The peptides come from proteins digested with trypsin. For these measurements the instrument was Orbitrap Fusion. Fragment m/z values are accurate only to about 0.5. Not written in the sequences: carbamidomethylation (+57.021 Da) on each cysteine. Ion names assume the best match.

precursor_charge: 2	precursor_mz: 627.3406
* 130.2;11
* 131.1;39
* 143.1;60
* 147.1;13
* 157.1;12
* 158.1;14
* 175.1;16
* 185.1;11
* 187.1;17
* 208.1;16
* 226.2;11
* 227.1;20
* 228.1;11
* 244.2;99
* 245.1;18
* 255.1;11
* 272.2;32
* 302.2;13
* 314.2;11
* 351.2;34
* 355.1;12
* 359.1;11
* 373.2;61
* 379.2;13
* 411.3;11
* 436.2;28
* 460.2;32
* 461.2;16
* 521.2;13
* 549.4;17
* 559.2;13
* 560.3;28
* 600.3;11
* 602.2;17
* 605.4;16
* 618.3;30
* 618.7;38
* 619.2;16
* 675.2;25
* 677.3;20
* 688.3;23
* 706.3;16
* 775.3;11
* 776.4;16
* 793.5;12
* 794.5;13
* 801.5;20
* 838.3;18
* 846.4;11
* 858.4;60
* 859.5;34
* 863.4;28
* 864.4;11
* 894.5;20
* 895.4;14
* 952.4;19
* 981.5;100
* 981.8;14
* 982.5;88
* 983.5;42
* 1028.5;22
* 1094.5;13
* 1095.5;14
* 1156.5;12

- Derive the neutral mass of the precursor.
  Neutral mass: 1252.667 Da; formula: (m/z − 1.00728) × 2.

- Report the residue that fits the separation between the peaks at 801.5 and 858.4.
  The spacing of 56.9 matches glycine (G), whose residue mass is 57.0.

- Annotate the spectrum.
  147.1: y1, 373.2: y3, 460.2: y4, 559.2: y5, 688.3: y6, 801.5: y7, 858.4: y8, 1028.5: y10, 226.2: b2, 794.5: b8, 208.1: b2-H2O, 379.2: b4-NH3, 436.2: b5-NH3, 677.3: b7-H2O, 776.4: b8-H2O, 863.4: b9-H2O, 255.1: a3, 618.7: prec-H2O^2+, 859.5: y8 iso1

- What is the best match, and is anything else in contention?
  1) QPGIGIEVSPEK, probability 99%

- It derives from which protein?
  Type IV pilus assembly protein PilM (Tery_1605, Q115E0), residues 13 to 24.

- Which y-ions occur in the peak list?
  y1, y3, y4, y5, y6, y7, y8 and y10.